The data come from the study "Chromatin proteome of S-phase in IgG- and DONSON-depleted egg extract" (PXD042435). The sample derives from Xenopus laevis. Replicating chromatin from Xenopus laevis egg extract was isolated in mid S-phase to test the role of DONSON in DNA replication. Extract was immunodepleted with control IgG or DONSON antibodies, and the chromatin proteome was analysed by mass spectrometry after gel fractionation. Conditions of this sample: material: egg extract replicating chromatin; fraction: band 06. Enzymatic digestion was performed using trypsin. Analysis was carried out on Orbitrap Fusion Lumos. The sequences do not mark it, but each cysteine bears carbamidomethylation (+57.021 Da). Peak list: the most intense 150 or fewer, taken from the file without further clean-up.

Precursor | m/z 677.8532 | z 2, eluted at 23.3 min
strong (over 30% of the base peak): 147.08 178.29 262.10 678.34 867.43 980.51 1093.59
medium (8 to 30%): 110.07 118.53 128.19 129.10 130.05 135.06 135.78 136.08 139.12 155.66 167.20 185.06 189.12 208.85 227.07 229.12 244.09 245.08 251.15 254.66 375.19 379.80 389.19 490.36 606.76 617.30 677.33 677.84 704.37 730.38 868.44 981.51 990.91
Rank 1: LHPLENYLLDQ
Estimated probability: 99%
Elemental formula: C62H95N15O19
Calculated mass: 1353.6929 Da
Share of listed intensity explained: 60%
Backbone bonds with an ion: 6 of 10
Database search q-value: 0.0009
Species: Xenopus laevis
Observed mass: 1353.692 Da
Peak identities: [(147.08, "y1"), (262.10, "y2"), (375.19, "y3"), (251.15, "b2"), (704.37, "b6"), (867.43, "b7"), (980.51, "b8"), (1093.59, "b9"), (130.05, "y1-NH3"), (244.09, "y2-H2O"), (245.08, "y2-NH3"), (229.12, "internal LD"), (617.30, "internal PLENY"), (730.38, "internal PLENYL"), (110.07, "H immonium"), (136.08, "Y immonium"), (868.44, "b7 13C"), (981.51, "b8 13C")]